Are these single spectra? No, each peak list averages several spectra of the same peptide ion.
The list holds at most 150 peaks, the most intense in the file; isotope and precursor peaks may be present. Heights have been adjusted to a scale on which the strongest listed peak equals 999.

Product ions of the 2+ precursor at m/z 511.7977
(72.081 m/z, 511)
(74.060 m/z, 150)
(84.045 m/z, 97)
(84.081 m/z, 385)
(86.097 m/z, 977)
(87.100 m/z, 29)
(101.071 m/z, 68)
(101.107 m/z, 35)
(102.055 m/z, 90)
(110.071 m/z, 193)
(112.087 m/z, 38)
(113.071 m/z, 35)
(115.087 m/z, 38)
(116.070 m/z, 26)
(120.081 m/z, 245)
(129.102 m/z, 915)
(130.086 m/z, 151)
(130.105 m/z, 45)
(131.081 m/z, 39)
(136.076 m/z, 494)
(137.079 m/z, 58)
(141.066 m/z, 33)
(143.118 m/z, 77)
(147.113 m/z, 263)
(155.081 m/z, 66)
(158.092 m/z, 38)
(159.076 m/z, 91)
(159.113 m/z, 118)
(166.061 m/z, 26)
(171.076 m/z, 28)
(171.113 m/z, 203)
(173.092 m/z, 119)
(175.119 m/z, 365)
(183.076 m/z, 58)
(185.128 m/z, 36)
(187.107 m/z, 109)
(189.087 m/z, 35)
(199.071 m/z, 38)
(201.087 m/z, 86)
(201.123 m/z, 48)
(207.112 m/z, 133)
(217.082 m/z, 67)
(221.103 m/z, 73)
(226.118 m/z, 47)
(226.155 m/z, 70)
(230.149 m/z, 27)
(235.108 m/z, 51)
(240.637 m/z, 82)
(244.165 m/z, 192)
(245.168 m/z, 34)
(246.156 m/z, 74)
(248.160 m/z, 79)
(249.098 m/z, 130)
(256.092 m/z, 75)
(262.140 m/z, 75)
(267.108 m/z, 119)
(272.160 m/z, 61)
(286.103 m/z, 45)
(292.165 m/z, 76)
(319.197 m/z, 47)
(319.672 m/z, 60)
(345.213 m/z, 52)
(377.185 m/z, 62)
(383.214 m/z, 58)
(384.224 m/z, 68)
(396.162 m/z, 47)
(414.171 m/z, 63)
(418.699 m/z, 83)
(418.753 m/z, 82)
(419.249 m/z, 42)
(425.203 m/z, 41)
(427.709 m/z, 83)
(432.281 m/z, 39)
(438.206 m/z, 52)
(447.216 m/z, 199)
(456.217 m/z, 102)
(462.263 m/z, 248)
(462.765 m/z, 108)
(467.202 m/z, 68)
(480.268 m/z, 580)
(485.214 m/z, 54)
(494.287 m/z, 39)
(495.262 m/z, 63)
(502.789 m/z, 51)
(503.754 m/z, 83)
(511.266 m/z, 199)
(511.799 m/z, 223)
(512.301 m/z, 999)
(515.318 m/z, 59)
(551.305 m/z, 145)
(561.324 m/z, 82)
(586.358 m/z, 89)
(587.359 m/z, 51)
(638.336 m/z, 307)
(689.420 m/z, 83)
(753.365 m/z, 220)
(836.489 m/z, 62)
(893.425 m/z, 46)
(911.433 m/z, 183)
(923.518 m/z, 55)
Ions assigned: 147.11 = y1 +K | 248.16 = y2 +T | 319.20 = y3 +A | 432.28 = y4 +I | 561.32 = y5 +E | 689.42 = y6 +K | 345.21 = y6^2+ | 836.49 = y7 +F | 923.52 = y8 +S | 187.11 = b2 +VS | 129.10 = y1-H2O | 130.09 = y1-NH3 | 230.15 = y2-H2O | 272.16 = y5-H2O^2+ | 159.11 = a2 | 502.79 = parent-H2O^2+ | 511.80 = parent^2+ | 72.08 = imm(V) | 74.06 = imm(T) | 84.05 = imm(E-H2O) | 84.08 = imm(K-NH3) | 86.10 = imm(L/I) | 101.11 = imm(K) | 102.06 = imm(E) | 120.08 = imm(F) | 87.10 = imm(L/I) isotope | 130.11 = y1-H2O isotope
Match: VSFKEIATK, 0.99
Modifications: none; Formula: C47H79N11O14; Monoisotopic mass: 1021.5808 Da; Backbone bonds with an ion: 8 of 8; Order not fixed by the main ion series: none

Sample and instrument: The sample analysed here came from Escherichia coli. Method used for fragmentation: HCD.